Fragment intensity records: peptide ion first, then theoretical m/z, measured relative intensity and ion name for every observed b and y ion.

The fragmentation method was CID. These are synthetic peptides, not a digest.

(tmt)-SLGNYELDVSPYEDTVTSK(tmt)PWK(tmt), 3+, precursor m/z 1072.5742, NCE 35
  317.202 / 0.06 "b1"
  376.276 / 0.34 "y1"
  430.286 / 0.06 "b2"
  487.308 / 0.03 "b3"
  508.836 / 0.01 "y4²⁺"
  552.352 / 0.09 "y5²⁺"
  562.355 / 0.07 "y2"
  601.351 / 0.19 "b4"
  602.876 / 0.11 "y6²⁺"
  652.411 / 0.10 "y7²⁺"
  659.408 / 1.00 "y3"
  760.448 / 0.16 "y9²⁺"
  764.414 / 0.26 "b5"
  824.969 / 0.09 "y10²⁺"
  893.457 / 0.31 "b6"
  955.027 / 0.61 "y12²⁺"
  998.543 / 0.49 "y13²⁺"
  1006.541 / 0.27 "b7"
  1016.666 / 0.19 "y4"
  1048.077 / 0.30 "y14²⁺"
  1103.698 / 0.17 "y5"
  1105.591 / 0.14 "y15²⁺"
  1121.568 / 0.80 "b8"
  1162.133 / 0.17 "y16²⁺"
  1204.745 / 0.43 "y6"
  1220.636 / 0.43 "b9"
  1226.654 / 0.09 "y17²⁺"
  1279.157 / 0.70 "b19²⁺"
  1303.814 / 0.07 "y7"
  1307.668 / 0.46 "b10"
  1308.186 / 0.41 "y18²⁺"
  1327.684 / 0.03 "b20²⁺"
  1365.207 / 0.04 "y19²⁺"
  1393.718 / 0.14 "y20²⁺"
  1404.721 / 0.03 "b11"
  1519.888 / 0.07 "y9"
  1648.931 / 0.03 "y10"
  1696.827 / 0.06 "b13"
  1811.854 / 0.14 "b14"
  1909.047 / 0.06 "y12"
  1996.079 / 0.01 "y13"

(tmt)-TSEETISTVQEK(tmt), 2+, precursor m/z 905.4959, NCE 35
  331.218 / 0.10 "b1"
  376.276 / 0.43 "y1"
  418.250 / 0.09 "b2"
  505.318 / 0.28 "y2"
  547.292 / 0.35 "b3"
  632.353 / 0.06 "y9²⁺"
  633.377 / 0.58 "y3"
  676.335 / 0.63 "b4"
  732.445 / 0.37 "y4"
  777.383 / 0.64 "b5"
  833.493 / 0.42 "y5"
  890.467 / 0.64 "b6"
  920.525 / 1.00 "y6"
  977.499 / 0.31 "b7"
  1033.609 / 0.43 "y7"
  1078.547 / 0.16 "b8"
  1134.657 / 0.59 "y8"
  1177.615 / 0.20 "b9"
  1263.699 / 0.37 "y9"
  1305.674 / 0.24 "b10"
  1392.742 / 0.13 "y10"
  1434.716 / 0.33 "b11"
  1479.774 / 0.27 "y11"

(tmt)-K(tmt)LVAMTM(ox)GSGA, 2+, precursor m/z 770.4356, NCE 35
  501.333 / 0.20 "b5²⁺"
  539.213 / 0.20 "y6"
  551.857 / 0.60 "b6²⁺"
  587.428 / 0.30 "b1"
  625.374 / 0.50 "b7²⁺"
  653.885 / 0.60 "b8²⁺"
  697.401 / 0.90 "b9²⁺"
  700.512 / 0.30 "b2"
  725.912 / 1.00 "b10²⁺"
  741.291 / 0.30 "y8"
  799.581 / 0.40 "b3"
  870.618 / 0.40 "b4"
  1001.658 / 0.50 "b5"
  1102.706 / 0.30 "b6"

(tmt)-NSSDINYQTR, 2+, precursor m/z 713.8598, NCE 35
  276.167 / 0.01 "y2"
  344.213 / 0.09 "b1"
  404.225 / 0.02 "y3"
  431.245 / 0.05 "b2"
  518.277 / 0.04 "b3"
  567.289 / 0.05 "y4"
  633.304 / 1.00 "b4"
  681.331 / 0.12 "y5"
  746.388 / 0.13 "b5"
  794.416 / 0.95 "y6"
  860.431 / 0.26 "b6"
  909.442 / 0.06 "y7"
  996.474 / 0.11 "y8"
  1023.494 / 0.16 "b7"
  1083.506 / 0.16 "y9"
  1151.553 / 0.12 "b8"
  1252.601 / 0.08 "b9"

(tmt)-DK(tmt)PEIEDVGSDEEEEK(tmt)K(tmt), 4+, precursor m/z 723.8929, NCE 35
  345.197 / 0.16 "b1"
  351.731 / 0.06 "b2²⁺"
  367.270 / 0.10 "y2²⁺"
  376.276 / 0.05 "y1"
  431.792 / 0.09 "y3²⁺"
  455.582 / 0.02 "y7³⁺"
  464.779 / 0.28 "b4²⁺"
  496.313 / 0.17 "y4²⁺"
  521.321 / 0.10 "b5²⁺"
  560.834 / 0.22 "y5²⁺"
  585.842 / 0.25 "b6²⁺"
  625.356 / 0.40 "y6²⁺"
  643.356 / 1.00 "b7²⁺"
  682.869 / 0.06 "y7²⁺"
  692.890 / 0.11 "b8²⁺"
  698.688 / 0.01 "y14³⁺"
  702.455 / 0.11 "b2"
  726.385 / 0.01 "y8²⁺"
  731.039 / 0.01 "y15³⁺"
  733.534 / 0.02 "y2"
  754.896 / 0.27 "y9²⁺"
  764.917 / 0.05 "b10²⁺"
  804.430 / 0.58 "y10²⁺"
  822.430 / 0.26 "b11²⁺"
  839.765 / 0.02 "b16³⁺"
  850.125 / 0.49 "y16³⁺"
  861.944 / 0.20 "y11²⁺"
  862.576 / 0.04 "y3"
  886.951 / 0.15 "b12²⁺"
  926.465 / 0.12 "y12²⁺"
  928.550 / 0.02 "b4"
  951.473 / 0.09 "b13²⁺"
  983.007 / 0.20 "y13²⁺"
  1015.994 / 0.09 "b14²⁺"
  1041.635 / 0.01 "b5"
  1047.528 / 0.01 "y14²⁺"
  1080.515 / 0.06 "b15²⁺"
  1096.055 / 0.09 "y15²⁺"
  1170.677 / 0.02 "b6"
  1285.704 / 0.04 "b7"

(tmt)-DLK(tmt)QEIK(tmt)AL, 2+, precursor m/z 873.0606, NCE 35
  345.197 / 0.07 "b1"
  401.765 / 0.03 "y5²⁺"
  458.281 / 0.03 "b2"
  472.302 / 0.02 "b4²⁺"
  536.824 / 0.03 "b5²⁺"
  560.397 / 0.18 "y3"
  593.366 / 0.03 "b6²⁺"
  644.424 / 0.15 "y7²⁺"
  673.481 / 0.20 "y4"
  700.966 / 1.00 "y8²⁺"
  771.995 / 0.60 "b7²⁺"
  802.524 / 0.12 "y5"
  807.513 / 0.41 "b8²⁺"
  815.539 / 0.15 "b3"
  930.582 / 0.11 "y6"
  943.598 / 0.08 "b4"
  1072.640 / 0.22 "b5"
  1185.724 / 0.11 "b6"
  1287.840 / 0.05 "y7"
  1400.924 / 0.06 "y8"

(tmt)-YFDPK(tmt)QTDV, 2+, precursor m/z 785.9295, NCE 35
  393.234 / 0.05 "b1"
  540.302 / 0.04 "b2"
  555.323 / 0.04 "b5²⁺"
  619.353 / 0.05 "b6²⁺"
  655.329 / 1.00 "b3"
  669.877 / 0.13 "b7²⁺"
  727.390 / 0.73 "b8²⁺"
  916.530 / 0.87 "y6"
  1031.557 / 0.04 "y7"
  1178.625 / 0.04 "y8"

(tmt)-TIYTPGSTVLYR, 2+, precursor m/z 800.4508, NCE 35
  331.218 / 0.32 "b1"
  338.182 / 0.02 "y2"
  398.222 / 0.02 "y7²⁺"
  444.302 / 0.40 "b2"
  451.266 / 0.05 "y3"
  550.335 / 0.03 "y4"
  607.365 / 0.50 "b3"
  651.382 / 0.03 "y5"
  708.413 / 0.78 "b4"
  738.414 / 0.02 "y6"
  795.436 / 0.02 "y7"
  862.487 / 0.07 "b6"
  892.489 / 1.00 "y8"
  949.519 / 0.11 "b7"
  993.536 / 0.48 "y9"
  1050.567 / 0.09 "b8"
  1149.635 / 0.16 "b9"
  1156.600 / 0.80 "y10"
  1262.719 / 0.15 "b10"
  1269.684 / 0.42 "y11"
  1425.783 / 0.14 "b11"